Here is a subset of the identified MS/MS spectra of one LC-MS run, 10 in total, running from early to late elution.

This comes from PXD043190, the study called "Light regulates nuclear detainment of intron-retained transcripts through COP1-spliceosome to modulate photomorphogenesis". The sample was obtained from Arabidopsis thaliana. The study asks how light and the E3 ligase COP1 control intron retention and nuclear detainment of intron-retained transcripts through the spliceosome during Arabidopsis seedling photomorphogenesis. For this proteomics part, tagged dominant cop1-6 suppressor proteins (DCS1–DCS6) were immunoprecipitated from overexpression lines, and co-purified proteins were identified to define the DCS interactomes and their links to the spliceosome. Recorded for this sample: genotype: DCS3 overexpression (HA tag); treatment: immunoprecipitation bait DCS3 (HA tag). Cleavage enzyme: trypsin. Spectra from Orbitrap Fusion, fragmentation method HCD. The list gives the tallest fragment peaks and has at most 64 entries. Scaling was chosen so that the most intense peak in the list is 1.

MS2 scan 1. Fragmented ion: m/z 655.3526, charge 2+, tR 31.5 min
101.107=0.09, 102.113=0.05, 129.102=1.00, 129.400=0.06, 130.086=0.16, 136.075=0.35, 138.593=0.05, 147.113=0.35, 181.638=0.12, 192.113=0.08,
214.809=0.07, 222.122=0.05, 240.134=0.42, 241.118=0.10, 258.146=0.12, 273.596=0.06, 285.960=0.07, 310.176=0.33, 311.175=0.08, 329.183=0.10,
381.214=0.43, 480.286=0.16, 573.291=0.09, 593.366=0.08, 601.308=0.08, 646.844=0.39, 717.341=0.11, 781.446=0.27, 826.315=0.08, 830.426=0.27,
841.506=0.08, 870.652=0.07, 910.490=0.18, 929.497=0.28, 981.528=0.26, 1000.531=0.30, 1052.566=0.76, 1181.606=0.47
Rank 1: KEAAESTLVAYK (very strong, 99%)
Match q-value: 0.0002
Residues whose order the peaks leave open: S6-T7
Peak assignments: a1 at 101.107; y1-H2O at 129.102; y1-NH3 at 130.086; Y immonium at 136.075; y1 at 147.113; b2-H2O at 240.134; b2-NH3 at 241.118; b2 at 258.146; y2 at 310.176; b3-H2O at 311.175; b3 at 329.183; y3 at 381.214; y4 at 480.286; b11-H2O 2+ at 573.291; y5 at 593.366; precursor-NH3 2+ at 646.844; b7 at 717.341; y7 at 781.446; b8 at 830.426; y8 at 910.490; b9 at 929.497; y9 at 981.528; b10 at 1000.531; y10 at 1052.566; y11 at 1181.606

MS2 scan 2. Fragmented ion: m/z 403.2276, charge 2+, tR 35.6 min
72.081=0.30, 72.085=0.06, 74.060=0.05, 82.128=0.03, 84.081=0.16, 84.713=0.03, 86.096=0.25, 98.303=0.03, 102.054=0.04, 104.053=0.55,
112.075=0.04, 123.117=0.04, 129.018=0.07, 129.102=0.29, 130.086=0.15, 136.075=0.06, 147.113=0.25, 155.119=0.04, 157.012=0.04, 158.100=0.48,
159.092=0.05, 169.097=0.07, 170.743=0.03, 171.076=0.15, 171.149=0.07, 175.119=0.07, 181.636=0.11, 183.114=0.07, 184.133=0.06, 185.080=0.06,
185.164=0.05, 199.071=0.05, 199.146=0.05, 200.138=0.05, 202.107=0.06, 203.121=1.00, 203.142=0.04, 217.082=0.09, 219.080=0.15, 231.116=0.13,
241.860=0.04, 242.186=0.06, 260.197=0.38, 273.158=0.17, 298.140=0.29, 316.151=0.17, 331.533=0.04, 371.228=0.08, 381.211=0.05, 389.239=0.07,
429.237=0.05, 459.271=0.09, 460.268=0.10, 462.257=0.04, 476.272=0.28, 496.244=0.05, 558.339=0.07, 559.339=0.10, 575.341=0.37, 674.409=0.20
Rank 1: MVVSELK (very strong, 99%)
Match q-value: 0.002
Residues whose order the peaks leave open: none
Peak assignments: V immonium at 72.081; K-NH3 immonium at 84.081; L/I immonium at 86.096; E immonium at 102.054; M immonium at 104.053; y1-H2O at 129.102; y1-NH3 at 130.086; y1 at 147.113; int(VV-CO) at 171.149; int(SE-H2O) at 199.071; int(VV) at 199.146; a2 at 203.121; int(SE) at 217.082; b2 at 231.116; y2-H2O at 242.186; y2 at 260.197; int(VSE-H2O) at 298.140; int(VSE) at 316.151; y3-H2O at 371.228; y3 at 389.239; int(VSEL) at 429.237; y4 at 476.272; y5 at 575.341; y6 at 674.409

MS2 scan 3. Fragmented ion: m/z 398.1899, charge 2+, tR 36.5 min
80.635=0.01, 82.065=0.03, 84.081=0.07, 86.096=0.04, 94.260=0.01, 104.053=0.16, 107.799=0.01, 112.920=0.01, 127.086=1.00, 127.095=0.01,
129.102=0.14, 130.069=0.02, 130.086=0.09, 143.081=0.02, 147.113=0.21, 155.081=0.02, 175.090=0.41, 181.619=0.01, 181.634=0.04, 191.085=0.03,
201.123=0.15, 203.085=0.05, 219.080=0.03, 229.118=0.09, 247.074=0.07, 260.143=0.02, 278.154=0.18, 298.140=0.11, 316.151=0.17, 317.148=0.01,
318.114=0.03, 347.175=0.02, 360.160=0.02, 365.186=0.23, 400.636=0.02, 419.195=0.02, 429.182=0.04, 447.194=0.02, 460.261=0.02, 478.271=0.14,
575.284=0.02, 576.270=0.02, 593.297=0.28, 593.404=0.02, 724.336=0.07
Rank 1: AMDLSMK (very strong, 99%)
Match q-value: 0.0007
Residues whose order the peaks leave open: none
Peak assignments: K-NH3 immonium at 84.081; L/I immonium at 86.096; M immonium at 104.053; y1-H2O at 129.102; y1-NH3 at 130.086; y1 at 147.113; a2 at 175.090; int(SM-CO) at 191.085; int(LS) at 201.123; b2 at 203.085; int(SM) at 219.080; int(DL) at 229.118; int(MD) at 247.074; y2-H2O at 260.143; y2 at 278.154; int(DLS-H2O) at 298.140; int(DLS) at 316.151; b3 at 318.114; y3-H2O at 347.175; int(MDL) at 360.160; y3 at 365.186; int(MDLS) at 447.194; y4-H2O at 460.261; y4 at 478.271; y5-H2O at 575.284; y5-NH3 at 576.270; y5 at 593.297; y6 at 724.336

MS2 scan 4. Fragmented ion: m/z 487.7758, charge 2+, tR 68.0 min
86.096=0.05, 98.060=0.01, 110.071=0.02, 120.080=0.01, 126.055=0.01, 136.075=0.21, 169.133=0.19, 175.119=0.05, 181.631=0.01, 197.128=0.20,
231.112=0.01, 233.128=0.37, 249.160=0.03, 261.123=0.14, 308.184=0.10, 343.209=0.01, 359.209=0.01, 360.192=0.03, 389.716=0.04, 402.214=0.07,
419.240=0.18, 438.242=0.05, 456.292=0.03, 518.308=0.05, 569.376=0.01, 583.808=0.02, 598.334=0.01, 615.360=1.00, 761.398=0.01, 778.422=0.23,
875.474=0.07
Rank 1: VPYPVPFR (very strong, 99%)
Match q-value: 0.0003
Residues whose order the peaks leave open: P6-F7
Peak assignments: F immonium at 120.080; Y immonium at 136.075; a2 at 169.133; y1 at 175.119; b2 at 197.128; int(PY-CO) at 233.128; int(PY) at 261.123; y5 2+ at 308.184; b3 at 360.192; y6 2+ at 389.716; y3-NH3 at 402.214; y3 at 419.240; y7 2+ at 438.242; y4 at 518.308; y5-NH3 at 598.334; y5 at 615.360; y6-NH3 at 761.398; y6 at 778.422; y7 at 875.474

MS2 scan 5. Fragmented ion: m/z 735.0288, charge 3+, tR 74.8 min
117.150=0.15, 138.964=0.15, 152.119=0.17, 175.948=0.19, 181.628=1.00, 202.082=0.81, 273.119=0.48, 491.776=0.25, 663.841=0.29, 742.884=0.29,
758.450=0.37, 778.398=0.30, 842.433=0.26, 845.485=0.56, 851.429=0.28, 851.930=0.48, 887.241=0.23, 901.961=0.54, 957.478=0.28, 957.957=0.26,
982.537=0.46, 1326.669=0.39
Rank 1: SNAQTFDIADSAHSGLVNTVR (strong, 90%)
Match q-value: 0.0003
Residues whose order the peaks leave open: S1-N2, F6-I8, A9-A12, G15-R21
Peak assignments: b2 at 202.082; b3 at 273.119; y9 2+ at 491.776; y13 2+ at 663.841; y7 at 758.450; y16-H2O 2+ at 842.433; y8 at 845.485; y16 2+ at 851.429; y16 2+ M+1 at 851.930; y17 2+ at 901.961; y18-NH3 2+ at 957.478; y9 at 982.537; y13 at 1326.669

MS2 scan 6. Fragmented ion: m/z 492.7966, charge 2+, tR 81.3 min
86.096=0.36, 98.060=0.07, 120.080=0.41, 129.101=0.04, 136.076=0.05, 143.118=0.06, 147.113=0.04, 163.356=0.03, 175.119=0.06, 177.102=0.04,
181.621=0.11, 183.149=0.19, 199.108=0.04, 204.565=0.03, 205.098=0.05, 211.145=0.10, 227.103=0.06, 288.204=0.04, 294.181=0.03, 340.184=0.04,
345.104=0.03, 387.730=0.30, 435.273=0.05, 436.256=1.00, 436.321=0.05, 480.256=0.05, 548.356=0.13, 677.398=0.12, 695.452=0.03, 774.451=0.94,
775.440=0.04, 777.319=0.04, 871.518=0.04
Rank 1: IPPELFLR (very strong, 99%)
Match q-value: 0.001
Residues whose order the peaks leave open: none
Peak assignments: L/I immonium at 86.096; F immonium at 120.080; y1 at 175.119; a2 at 183.149; int(PE-CO) at 199.108; b2 at 211.145; int(PE) at 227.103; y2 at 288.204; int(PEL) at 340.184; y6 2+ at 387.730; y3 at 435.273; y7 2+ at 436.256; y4 at 548.356; y5 at 677.398; y6 at 774.451

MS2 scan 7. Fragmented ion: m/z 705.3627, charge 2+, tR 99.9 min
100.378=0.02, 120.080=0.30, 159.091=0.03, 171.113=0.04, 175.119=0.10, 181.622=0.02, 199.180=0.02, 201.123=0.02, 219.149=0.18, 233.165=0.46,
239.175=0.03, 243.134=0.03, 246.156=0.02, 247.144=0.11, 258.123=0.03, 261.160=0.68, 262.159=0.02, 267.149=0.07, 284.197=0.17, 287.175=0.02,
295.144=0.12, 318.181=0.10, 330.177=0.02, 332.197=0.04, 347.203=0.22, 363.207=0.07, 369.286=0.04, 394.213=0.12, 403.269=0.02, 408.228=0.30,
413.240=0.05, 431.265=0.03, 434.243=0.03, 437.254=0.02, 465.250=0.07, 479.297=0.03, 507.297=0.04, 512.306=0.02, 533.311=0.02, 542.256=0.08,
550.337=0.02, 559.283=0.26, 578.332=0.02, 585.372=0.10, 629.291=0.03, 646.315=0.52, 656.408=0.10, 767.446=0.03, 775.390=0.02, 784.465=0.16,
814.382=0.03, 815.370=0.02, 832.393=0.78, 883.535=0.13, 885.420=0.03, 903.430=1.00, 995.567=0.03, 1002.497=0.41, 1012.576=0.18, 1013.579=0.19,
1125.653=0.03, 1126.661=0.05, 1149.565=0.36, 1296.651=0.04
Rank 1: IFFVAWSPDTAR (very strong, 99%)
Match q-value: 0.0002
Residues whose order the peaks leave open: I1-F2, P8-D9
Peak assignments: F immonium at 120.080; W immonium at 159.091; int(VA) at 171.113; y1 at 175.119; int(FV-CO) at 219.149; a2 at 233.165; y2 at 246.156; int(FV) at 247.144; int(AW) at 258.123; b2 at 261.160; int(FF-CO) at 267.149; int(FF) at 295.144; int(FVA) at 318.181; y3-NH3 at 330.177; y3 at 347.203; int(FFV) at 394.213; b3 at 408.228; int(FFVA) at 465.250; b4 at 507.297; y5-NH3 at 542.256; a5 at 550.337; y5 at 559.283; b5 at 578.332; y6-NH3 at 629.291; y6 at 646.315; y7-H2O at 814.382; y7-NH3 at 815.370; y7 at 832.393; y8-H2O at 885.420; y8 at 903.430; y9 at 1002.497; y10 at 1149.565

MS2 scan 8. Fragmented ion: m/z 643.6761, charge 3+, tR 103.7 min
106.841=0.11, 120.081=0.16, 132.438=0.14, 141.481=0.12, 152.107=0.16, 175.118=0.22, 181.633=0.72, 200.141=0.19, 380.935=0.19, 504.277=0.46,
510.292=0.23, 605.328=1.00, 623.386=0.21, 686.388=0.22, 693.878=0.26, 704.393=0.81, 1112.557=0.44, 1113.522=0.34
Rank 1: VPEALIGESTDIVTSELR (strong, 90%)
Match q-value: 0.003
Taxon: Arabidopsis thaliana
Residues whose order the peaks leave open: V1-L5, G7-D11, S15-L17
Peak assignments: y1 at 175.118; y4 at 504.277; b5 at 510.292; y5 at 605.328; b6 at 623.386; y6-H2O at 686.388; y6 at 704.393; b11 at 1112.557

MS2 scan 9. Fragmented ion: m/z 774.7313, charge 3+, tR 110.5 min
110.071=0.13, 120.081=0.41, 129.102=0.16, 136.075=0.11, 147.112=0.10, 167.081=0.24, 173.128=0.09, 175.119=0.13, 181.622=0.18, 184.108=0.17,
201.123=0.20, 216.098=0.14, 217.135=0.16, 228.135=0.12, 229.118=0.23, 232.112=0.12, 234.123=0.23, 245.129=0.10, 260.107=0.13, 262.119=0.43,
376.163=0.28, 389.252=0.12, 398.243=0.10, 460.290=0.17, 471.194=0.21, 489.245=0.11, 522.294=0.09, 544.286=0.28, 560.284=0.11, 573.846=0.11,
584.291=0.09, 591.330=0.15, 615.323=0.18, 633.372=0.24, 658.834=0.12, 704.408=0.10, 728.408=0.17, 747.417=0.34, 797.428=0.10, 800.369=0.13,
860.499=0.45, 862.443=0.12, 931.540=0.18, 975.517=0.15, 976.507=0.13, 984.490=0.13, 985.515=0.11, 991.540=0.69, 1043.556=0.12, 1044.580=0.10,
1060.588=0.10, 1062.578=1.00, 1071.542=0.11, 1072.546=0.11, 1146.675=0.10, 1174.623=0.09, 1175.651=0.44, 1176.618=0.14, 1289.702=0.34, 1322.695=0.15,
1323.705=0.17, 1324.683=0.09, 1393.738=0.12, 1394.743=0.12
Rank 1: QMLDLESLAFDQGGLLMANKK (strong, 90%)
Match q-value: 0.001
Residues whose order the peaks leave open: Q1-M2, D4-F10, D11-Q12, G13-L15, N19-K20
Peak assignments: F immonium at 120.081; y1-H2O at 129.102; y1 at 147.112; a2 at 232.112; b2 at 260.107; y3 at 389.252; y4 at 460.290; b4-NH3 at 471.194; y5 at 591.330; y6 at 704.408; y9 at 931.540; y18 2+ at 975.517; y11 at 1174.623

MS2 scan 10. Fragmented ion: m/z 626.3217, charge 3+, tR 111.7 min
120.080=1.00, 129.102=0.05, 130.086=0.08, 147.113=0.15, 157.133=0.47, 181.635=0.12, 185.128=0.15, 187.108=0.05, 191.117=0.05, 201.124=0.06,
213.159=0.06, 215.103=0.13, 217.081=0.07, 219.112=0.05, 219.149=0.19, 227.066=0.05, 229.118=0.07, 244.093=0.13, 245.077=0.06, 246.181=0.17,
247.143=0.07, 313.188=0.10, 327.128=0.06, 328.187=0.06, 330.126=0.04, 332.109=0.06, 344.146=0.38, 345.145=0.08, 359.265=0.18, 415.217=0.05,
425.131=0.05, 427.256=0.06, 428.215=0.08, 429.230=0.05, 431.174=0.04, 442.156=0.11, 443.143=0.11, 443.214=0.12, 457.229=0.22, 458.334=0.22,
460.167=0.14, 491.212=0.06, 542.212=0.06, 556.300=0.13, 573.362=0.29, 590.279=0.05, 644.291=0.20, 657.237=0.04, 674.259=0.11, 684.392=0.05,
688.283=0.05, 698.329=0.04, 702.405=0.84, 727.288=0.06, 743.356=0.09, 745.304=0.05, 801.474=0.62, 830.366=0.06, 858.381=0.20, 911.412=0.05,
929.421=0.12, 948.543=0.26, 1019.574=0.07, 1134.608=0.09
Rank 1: AIQDTDVDAFVEDVLVK (very strong, 99%)
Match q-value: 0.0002
Residues whose order the peaks leave open: A1-I2, T5-D6
Peak assignments: F immonium at 120.080; y1-H2O at 129.102; y1-NH3 at 130.086; y1 at 147.113; a2 at 157.133; b2 at 185.128; int(DV-CO) at 187.108; int(AF-CO) at 191.117; int(VE-CO) at 201.124; int(VL) at 213.159; int(DV) at 215.103; int(DT) at 217.081; int(AF) at 219.112; int(FV-CO) at 219.149; int(ED-H2O) at 227.066; int(VE) at 229.118; int(QD) at 244.093; int(ED) at 245.077; y2 at 246.181; int(FV) at 247.143; b3 at 313.188; int(DVL) at 328.187; int(DTD) at 332.109; int(VED) at 344.146; y3 at 359.265; int(DVLV) at 427.256; b4 at 428.215; int(VEDV) at 443.214; int(EDVL) at 457.229; y4 at 458.334; int(QDTD) at 460.167; int(FVED) at 491.212; y5 at 573.362; b6 at 644.291; y6-H2O at 684.392; y6 at 702.405; b7 at 743.356; y7 at 801.474; b8 at 858.381; b9-H2O at 911.412; b9 at 929.421; y8 at 948.543; y9 at 1019.574; y10 at 1134.608